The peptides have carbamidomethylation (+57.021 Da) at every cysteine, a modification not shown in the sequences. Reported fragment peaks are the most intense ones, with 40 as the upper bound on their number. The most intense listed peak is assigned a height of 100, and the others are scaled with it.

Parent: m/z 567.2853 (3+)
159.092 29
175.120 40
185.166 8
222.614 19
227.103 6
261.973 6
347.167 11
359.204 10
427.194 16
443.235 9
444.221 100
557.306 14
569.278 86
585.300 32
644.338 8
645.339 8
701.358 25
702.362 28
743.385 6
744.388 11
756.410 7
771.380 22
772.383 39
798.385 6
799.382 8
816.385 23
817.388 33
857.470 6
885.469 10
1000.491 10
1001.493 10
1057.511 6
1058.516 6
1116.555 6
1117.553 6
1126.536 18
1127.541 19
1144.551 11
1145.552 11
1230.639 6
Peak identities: 175.120 is y(1) +R, 347.167 is y(3) +GD, 444.221 is y(4) +P, 222.614 is y(4)²⁺, 557.306 is y(5) +L, 644.338 is y(6) +S, 701.358 is y(7) +G, 816.385 is y(8) +D, 359.204 is b(3) +TTR, 585.300 is b(5) +PE, 771.380 is b(6) +W, 427.194 is y(4)-NH3, 743.385 is a(6), 227.103 is internal PE, 159.092 is imm. W
Putative peptide: TTRPEWLDGSLPGDR
Match confidence: 99%
Modifications: none; Calculated mass: 1698.8325 Da; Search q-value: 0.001; Protein: Chlorophyll a-b binding protein CP29 (Lhcb4, Q93WD2); Taxon: Chlamydomonas reinhardtii; Observed mass: 1698.834 Da; Termini: one end was not made by the enzyme

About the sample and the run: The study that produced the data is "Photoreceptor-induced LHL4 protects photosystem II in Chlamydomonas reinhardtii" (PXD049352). The sample originates from Chlamydomonas reinhardtii. Enzyme: trypsin. Source instrument: Orbitrap Exploris 480.